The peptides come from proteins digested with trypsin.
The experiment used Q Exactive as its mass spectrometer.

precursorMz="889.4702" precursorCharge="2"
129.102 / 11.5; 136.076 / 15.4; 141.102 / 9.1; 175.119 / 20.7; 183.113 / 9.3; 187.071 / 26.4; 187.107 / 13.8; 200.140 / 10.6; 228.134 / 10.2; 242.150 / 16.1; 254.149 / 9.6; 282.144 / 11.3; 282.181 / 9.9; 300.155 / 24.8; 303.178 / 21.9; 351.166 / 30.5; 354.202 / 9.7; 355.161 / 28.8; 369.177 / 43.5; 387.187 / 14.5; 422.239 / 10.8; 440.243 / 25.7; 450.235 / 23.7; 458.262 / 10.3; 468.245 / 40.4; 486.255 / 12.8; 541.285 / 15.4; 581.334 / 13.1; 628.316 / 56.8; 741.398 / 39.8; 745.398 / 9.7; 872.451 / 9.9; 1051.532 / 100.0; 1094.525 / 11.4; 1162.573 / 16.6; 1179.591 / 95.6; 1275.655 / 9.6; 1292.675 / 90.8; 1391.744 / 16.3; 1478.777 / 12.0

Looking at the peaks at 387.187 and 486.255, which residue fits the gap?
The distance between the peaks is 99.068, which fits the residue mass of valine (V), 99.068.

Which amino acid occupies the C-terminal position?
Arginine (R).

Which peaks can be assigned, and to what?
175.119 y1; 303.178 y3; 541.285 y5; 628.316 y6; 741.398 y7; 1051.532 y9; 1179.591 y10; 1292.675 y11; 1391.744 y12; 1478.777 y13; 187.071 b2; 300.155 b3; 387.187 b4; 486.255 b5; 1162.573 y10-17; 1275.655 y11-17; 282.144 b3-18; 369.177 b4-18; 468.245 b5-18; 581.334 b6-18; 872.451 b8-18; 458.262 a5; 187.107 internal-SV; 242.150 internal-LQ; 136.076 immonium Y

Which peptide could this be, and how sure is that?
1) EGLSVLQYFISTHGAR [fairly high]

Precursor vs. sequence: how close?
The m/z calculates to 889.4652, so the error is +5.6 ppm.